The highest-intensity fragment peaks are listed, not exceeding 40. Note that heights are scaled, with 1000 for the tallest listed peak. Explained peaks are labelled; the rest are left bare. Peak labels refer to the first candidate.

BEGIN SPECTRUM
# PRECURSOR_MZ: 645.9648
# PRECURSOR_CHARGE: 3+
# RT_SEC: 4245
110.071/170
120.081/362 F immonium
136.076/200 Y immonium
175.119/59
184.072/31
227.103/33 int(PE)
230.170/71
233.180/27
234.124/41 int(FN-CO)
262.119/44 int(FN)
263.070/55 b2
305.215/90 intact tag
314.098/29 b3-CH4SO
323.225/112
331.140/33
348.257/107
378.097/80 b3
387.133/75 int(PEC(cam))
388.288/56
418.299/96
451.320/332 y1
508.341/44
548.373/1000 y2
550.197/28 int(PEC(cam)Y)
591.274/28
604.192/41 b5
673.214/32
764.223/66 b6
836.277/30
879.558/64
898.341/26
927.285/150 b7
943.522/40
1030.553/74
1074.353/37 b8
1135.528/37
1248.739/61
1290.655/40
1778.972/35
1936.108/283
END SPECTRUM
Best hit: M(ox)DDPEC(cam)YFNSLPK(tmtpro), 99%
Modifications: oxidation on M1, carbamidomethylation on C6 and a TMTpro tag on K13 | Share of listed intensity explained: 63% | Bond coverage: 8 of 12 | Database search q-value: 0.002 | Precursor neutral mass: 1934.873 Da | Residues the ladder does not order: M1-D2, P4-E5, N9-L11

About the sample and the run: The sample was prepared from Rattus norvegicus. Conditions of this sample: material: hippocampus; time: young adult (8 weeks old at start); tmt mix: ethanol gavage and water gavage rats; fraction: 13. The peptides result from digestion with trypsin. Instrument: Q Exactive HF.